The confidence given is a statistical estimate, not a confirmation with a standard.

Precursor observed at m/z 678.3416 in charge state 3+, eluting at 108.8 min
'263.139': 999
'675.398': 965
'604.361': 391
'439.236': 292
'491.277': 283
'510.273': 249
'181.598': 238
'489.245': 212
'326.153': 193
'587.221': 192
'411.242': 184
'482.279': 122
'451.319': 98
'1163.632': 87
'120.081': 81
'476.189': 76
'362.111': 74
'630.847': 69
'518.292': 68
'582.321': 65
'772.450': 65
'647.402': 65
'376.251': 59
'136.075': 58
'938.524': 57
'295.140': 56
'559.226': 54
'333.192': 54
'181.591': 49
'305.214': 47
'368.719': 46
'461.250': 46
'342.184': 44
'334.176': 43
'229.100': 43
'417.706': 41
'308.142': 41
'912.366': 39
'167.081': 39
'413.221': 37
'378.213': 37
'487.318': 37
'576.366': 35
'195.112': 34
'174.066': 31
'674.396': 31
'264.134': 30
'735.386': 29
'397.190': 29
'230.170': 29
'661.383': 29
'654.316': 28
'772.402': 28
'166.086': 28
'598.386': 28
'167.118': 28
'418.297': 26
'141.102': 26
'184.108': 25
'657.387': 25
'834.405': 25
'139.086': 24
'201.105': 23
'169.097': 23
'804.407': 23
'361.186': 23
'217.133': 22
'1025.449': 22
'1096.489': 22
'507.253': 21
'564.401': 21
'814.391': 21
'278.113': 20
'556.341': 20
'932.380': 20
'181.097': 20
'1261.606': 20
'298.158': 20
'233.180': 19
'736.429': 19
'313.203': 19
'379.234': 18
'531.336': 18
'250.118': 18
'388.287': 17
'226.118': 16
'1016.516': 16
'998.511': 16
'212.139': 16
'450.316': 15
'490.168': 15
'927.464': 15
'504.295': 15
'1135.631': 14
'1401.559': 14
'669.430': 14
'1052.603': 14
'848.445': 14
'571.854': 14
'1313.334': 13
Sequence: [+304.2071]-ADLAPPS[+79.9663]PQPPMLAPF
Reliability: 0.99
Elemental formula: C85[13C]7H143N18[15N]2O27PS | Monoisotopic mass: 2032.0065 Da | Error: -1.8 ppm | Source protein: Transcription initiation factor TFIID subunit 3 (Taf3, Q5HZG4) | Residues: 237-252 | Stretches of unproven order: P6-Q9, P10-L13
Peak labels: 120.081 (F immonium), 141.102 (int AP-CO), 166.086 (y1), 167.118 (int PP-CO), 169.097 (int AP), 195.112 (int PP), 201.105 (int PM-CO), 226.118 (int PQ), 229.100 (int PM), 263.139 (y2), 305.214 (intact tag), 326.153 (int PPM), 334.176 (y3), 342.184 (int PML), 362.111 (int PPS[+79.9663]), 376.251 (b1), 379.234 (int LAPP), 413.221 (int PMLA), 439.236 (int PPML), 490.168 (int PS[+79.9663]PQ), 491.277 (b2), 510.273 (int PPMLA), 576.366 (a3), 587.221 (int PPS[+79.9663]PQ), 604.361 (b3), 647.402 (a4), 657.387 (b4-H2O), 675.398 (b4), 772.402 (y7), 772.450 (b5), 938.524 (b7-H3PO4), 1163.632 (b9-H3PO4), 1261.606 (b9)

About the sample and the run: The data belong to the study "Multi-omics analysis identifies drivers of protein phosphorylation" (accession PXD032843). Source species: Mus musculus. Recorded for this sample: strain: Collaborative Cross strains (mixed in multiplex); material: heart; treatment: fasted 6 hours; extract: Fe-NTA phosphopeptide enrichment; multiplexed samples: male and female mice of 58 Collaborative Cross strains plus pooled reference. Proteins were proteolysed with trypsin. MS/MS fragmentation: HCD.